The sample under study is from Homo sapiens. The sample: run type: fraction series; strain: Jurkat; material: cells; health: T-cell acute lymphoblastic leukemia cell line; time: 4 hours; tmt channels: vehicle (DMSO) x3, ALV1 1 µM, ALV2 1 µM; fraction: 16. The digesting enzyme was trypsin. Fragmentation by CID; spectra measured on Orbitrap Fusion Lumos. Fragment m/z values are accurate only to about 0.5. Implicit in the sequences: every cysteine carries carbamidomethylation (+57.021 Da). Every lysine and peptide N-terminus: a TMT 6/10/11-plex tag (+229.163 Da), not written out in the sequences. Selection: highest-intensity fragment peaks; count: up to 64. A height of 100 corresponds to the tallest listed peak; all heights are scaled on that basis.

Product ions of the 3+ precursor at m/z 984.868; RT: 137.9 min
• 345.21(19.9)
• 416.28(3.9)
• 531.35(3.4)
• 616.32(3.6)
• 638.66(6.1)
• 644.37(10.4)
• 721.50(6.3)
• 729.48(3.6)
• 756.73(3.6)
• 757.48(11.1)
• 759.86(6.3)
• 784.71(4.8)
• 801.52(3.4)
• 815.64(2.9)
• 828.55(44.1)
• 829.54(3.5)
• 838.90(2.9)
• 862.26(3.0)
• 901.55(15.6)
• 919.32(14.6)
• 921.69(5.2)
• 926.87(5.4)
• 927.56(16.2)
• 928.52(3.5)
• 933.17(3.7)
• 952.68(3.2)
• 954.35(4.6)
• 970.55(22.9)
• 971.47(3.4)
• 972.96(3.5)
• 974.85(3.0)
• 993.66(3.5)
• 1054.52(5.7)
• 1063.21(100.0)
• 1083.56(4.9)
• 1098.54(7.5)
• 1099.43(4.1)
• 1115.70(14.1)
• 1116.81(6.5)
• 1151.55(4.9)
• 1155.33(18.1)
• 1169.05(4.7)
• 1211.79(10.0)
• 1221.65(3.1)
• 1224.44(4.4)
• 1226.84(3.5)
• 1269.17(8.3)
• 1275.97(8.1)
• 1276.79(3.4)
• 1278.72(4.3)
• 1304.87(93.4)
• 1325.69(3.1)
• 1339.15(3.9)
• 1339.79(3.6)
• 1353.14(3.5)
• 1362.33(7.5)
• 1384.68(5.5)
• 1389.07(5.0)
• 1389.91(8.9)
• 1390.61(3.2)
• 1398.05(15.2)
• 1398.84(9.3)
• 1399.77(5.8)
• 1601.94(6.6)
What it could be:
1. N[+0.9840]GEILAPPESLCGGKPSGIAELQR, probability 98%
Mods: deamidation on N1 | Molecular formula: C122[13C]8H216N32[15N]2O41S | Explained intensity: 67% | Backbone bonds with an ion: 15 of 23
Marked peaks:
m/z 1063.21: y18++
m/z 1304.87: y23++
m/z 828.55: b6
m/z 970.55: y9
m/z 345.21: b1
m/z 1155.33: y20++
m/z 901.55: y15++
m/z 757.48: b5
m/z 644.37: b4
m/z 1211.79: y21++
m/z 1389.91: b23++
m/z 1269.17: b21++
m/z 1275.97: y22++
m/z 1098.54: y19++
m/z 1601.94: y13
m/z 721.50: y12++
m/z 1151.55: b9
m/z 416.28: y3
m/z 729.48: y6
m/z 616.32: y5
m/z 829.54: b6 isotope
m/z 971.47: y9 isotope
m/z 531.35: b3
m/z 801.52: y13++
m/z 1221.65: b10-NH3
m/z 1325.69: b22++